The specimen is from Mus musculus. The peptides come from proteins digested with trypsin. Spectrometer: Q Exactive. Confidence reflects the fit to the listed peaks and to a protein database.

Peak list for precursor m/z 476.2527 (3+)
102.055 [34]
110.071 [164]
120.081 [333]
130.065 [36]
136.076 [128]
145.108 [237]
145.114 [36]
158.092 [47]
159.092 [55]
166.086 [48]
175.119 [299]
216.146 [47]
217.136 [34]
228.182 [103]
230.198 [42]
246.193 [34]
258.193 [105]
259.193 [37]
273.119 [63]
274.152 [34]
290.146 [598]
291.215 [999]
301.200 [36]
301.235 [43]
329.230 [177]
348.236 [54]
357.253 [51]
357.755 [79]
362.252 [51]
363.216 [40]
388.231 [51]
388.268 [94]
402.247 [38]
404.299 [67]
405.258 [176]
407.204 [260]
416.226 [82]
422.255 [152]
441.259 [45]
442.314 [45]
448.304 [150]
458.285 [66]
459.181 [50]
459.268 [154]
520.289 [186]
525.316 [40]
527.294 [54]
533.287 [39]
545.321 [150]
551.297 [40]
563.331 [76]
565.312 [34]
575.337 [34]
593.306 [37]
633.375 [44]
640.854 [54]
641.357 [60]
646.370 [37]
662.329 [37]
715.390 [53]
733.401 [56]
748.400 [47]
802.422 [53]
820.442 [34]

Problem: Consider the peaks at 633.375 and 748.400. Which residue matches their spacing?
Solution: Here the gap is 115.025, a match for aspartate (D) with its residue mass of 115.027.

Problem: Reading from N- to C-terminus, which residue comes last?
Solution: That is lysine (K).

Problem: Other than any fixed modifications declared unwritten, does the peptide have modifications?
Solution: Yes, list an iTRAQ 4-plex tag on the N-terminus and an iTRAQ 4-plex tag on K9.

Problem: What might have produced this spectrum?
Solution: (+144.10)-FDILDQEMK(+144.10)
Match probability: 99%

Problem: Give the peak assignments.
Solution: 102.06 (imm. E), 120.08 (imm. F), 145.11 (intact tag), 291.22 (y1), 407.20 (b2), 422.26 (y2), 520.29 (b3), 533.29 (y3-H2O), 551.30 (y3), 633.38 (b4), 662.33 (y4-NH3), 748.40 (b5)

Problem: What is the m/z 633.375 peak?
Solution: The m/z 633.375 peak is b4, meaning the first 4 residues (FDIL), charge 1+.

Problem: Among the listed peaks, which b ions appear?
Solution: b2, b3, b4 and b5.